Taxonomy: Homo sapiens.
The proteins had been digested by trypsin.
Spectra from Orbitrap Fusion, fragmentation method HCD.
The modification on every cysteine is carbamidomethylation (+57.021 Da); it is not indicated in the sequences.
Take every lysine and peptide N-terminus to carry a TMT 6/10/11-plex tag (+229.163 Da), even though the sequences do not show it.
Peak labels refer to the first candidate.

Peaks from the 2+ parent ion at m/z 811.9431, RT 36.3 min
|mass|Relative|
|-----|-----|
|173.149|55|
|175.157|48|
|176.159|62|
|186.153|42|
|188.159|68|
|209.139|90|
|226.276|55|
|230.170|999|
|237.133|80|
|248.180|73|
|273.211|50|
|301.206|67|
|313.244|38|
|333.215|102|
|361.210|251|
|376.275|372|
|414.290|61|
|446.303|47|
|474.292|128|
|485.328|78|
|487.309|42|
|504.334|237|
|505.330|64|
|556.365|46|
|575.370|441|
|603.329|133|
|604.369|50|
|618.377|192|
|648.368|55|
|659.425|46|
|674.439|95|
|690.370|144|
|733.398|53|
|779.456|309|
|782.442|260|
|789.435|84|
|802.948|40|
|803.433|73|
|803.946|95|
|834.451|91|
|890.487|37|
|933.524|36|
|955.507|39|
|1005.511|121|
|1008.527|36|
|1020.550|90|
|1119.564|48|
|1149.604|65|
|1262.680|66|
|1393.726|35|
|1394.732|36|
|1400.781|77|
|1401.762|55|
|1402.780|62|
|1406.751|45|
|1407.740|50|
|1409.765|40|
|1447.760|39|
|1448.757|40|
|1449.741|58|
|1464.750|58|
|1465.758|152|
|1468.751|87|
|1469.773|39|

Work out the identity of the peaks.
y1	376.275
y2	504.334
y3	618.377
y4	733.398
y5	834.451
y6	933.524
y7	1020.550
y8	1149.604
y9	1262.680
b1	361.210
b2	474.292
b3	603.329
b4	690.370
b5	789.435
b6	890.487
b7	1005.511
b8	1119.564
y2-NH3	487.309
a1	333.215
a2	446.303
prec-H2O++	802.948
prec-NH3++	803.433
tag ion	230.170

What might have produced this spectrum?
MIESVTDNQK
Posterior probability: 99%
Close rivals: none

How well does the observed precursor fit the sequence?
Theoretical m/z 811.9448; mass error -2.1 ppm.

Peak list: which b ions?
b1, b2, b3, b4, b5, b6, b7 and b8.